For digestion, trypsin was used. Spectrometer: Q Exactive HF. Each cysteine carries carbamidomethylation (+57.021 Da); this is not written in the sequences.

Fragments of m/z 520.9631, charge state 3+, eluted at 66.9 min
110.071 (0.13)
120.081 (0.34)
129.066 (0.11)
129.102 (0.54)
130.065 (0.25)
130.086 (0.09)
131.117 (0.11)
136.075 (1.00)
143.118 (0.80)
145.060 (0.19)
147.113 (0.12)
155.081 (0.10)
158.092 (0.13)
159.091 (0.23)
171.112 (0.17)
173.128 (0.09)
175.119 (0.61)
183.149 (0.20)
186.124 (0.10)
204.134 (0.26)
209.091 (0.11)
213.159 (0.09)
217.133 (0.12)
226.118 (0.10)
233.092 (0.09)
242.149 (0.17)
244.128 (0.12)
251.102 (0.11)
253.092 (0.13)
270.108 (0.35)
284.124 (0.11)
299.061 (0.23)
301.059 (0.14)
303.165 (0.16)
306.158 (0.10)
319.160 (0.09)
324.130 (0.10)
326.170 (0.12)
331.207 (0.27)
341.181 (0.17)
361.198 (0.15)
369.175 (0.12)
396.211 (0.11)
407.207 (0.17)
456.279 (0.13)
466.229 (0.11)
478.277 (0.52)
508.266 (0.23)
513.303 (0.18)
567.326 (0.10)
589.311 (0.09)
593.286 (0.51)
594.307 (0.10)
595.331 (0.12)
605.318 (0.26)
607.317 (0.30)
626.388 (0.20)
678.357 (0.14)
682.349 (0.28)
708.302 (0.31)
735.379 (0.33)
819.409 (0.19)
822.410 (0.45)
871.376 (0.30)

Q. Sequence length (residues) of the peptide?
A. Its length is 15 residues.

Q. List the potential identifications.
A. DKVIIGISGAEFGVR
Chance of being right: 98%

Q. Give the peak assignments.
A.
120.081  imm F
158.092  y1-17
175.119  y1
226.118  b2-18
244.128  b2
326.170  b3-17
331.207  y3
456.279  b4
478.277  y4
589.311  y5-18
607.317  y5
626.388  b6
678.357  y6
735.379  y7
822.410  y8